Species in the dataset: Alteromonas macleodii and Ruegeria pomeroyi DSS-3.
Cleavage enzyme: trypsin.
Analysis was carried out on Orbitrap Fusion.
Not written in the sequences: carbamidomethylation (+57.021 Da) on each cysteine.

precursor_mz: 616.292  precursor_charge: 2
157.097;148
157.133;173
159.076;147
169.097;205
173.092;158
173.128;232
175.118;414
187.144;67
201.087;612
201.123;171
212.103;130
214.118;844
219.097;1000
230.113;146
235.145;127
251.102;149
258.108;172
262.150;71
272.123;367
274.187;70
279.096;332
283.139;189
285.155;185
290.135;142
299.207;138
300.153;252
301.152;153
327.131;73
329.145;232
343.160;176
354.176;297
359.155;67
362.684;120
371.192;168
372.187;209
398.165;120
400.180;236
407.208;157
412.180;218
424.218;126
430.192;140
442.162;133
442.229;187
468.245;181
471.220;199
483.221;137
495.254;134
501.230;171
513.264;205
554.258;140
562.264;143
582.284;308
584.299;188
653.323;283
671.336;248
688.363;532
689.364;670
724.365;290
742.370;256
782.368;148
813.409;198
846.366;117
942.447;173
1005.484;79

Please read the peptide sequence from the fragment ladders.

The 2+ precursor at m/z 616.292 corresponds to a neutral mass of 1230.569 Da.

b ladder (N-terminus first), start = proton (1.007):
b? 214.118: +213.111 = a gap (could be G + R, or N + V, in either order)
b? 442.229: +228.111 = a gap (could be D + L/I, or E + V, or M + P, in either order)
b? 513.264: +71.035 = A
b? 584.299: +71.035 = A
b? 671.336: +87.037 = S
b? 742.370: +71.034 = A
b? 813.409: +71.039 = A
b? 942.447: +129.038 = E
Gap between the last b ion and the whole peptide (MH+, less water): 271.12 = a gap (could be D + R, in either order)

Combined: (213.111 Da)(228.111 Da)AASAAE(271.12 Da). These steps give only the mass of each gap.

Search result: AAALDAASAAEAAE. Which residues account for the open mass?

The gap of 213.111 is AAA, calculated 213.111.
The gap of 228.111 is LD, calculated 228.111.
The gap of 271.12 is AAE, calculated 271.117.
Whole peptide: calculated 1230.573 Da, measured 1230.569.

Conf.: high, 99%
Ions assigned:
y2	219.097
b3	214.118
y2-H2O	201.087
y3-H2O	272.123
b9-H2O	724.365
b8-H2O	653.323
b9	742.370
internal ALD	300.153
b8	671.336
b6	513.264
b10	813.409
b7	584.299
b5	442.229
internal AAEA	343.160
b11	942.447
internal DAA	258.108
internal AALD	371.192
internal AASA	301.152
internal AAS	230.113
y3	290.135
b6-H2O	495.254
internal AAS-H2O	212.103
b5-H2O	424.218
internal SAAE	359.155